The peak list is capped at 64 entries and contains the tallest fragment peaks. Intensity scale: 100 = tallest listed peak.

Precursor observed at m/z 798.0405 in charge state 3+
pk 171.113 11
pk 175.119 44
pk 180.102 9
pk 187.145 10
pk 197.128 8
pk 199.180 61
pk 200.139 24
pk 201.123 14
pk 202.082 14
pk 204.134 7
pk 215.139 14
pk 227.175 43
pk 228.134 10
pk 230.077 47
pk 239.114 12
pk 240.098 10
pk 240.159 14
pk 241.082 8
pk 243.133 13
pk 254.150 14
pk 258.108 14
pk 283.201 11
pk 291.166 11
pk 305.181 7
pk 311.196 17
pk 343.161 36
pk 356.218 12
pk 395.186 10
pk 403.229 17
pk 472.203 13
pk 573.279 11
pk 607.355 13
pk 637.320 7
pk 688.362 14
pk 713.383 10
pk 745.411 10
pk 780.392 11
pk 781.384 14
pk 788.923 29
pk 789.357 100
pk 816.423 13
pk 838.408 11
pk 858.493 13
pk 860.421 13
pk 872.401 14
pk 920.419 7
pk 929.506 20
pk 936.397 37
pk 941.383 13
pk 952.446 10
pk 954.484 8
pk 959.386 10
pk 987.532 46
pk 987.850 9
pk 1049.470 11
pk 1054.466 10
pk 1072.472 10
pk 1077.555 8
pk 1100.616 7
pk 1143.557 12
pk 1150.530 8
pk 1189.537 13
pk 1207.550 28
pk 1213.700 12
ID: NDIEEQETLLGTIM[+15.9949]PEEESAK (prob. 99%)
Modifications: oxidation on M14
Molecular formula: C99H162N24O42S
Calculated mass: 2391.0999 Da
Share of listed intensity explained: 40%
Cleavages seen: 11 of 20
Organism: Homo sapiens
Measured neutral mass: 2391.100 Da
Residues whose order the peaks leave open: N1-D2, E5-T8, P15-E18, S19-K21
Annotation: 305.181 = y(3)+, 789.357 = y(7)+, 395.186 = y(7)++, 936.397 = y(8)+, 1049.470 = y(9)+, 1150.530 = y(10)+, 1207.550 = y(11)+, 230.077 = b(2)+, 343.161 = b(3)+, 472.203 = b(4)+, 959.386 = b(8)+, 1072.472 = b(9)+, 200.139 = y(2)-H2O+, 201.123 = y(2)-NH3+, 872.401 = y(8)-CH4SO+, 1143.557 = y(11)-CH4SO+, 1189.537 = y(11)-H2O+, 952.446 = y(17)-NH3++, 941.383 = b(8)-H2O+, 1054.466 = b(9)-H2O+, 202.082 = a(2)+

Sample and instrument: Sample origin: Homo sapiens. Recorded for this sample: material: purified recombinant MRN complex with ATM and DNA; strain: Expi293F (expression host); treatment: BS3 crosslinking with 80 bp dsDNA, ATP and ATM; extract: in-gel trypsin digest. Protease for the digest: trypsin. Spectra were acquired on Orbitrap Exploris 480. Fragments with a clear isotope pattern were recalculated as singly charged ions.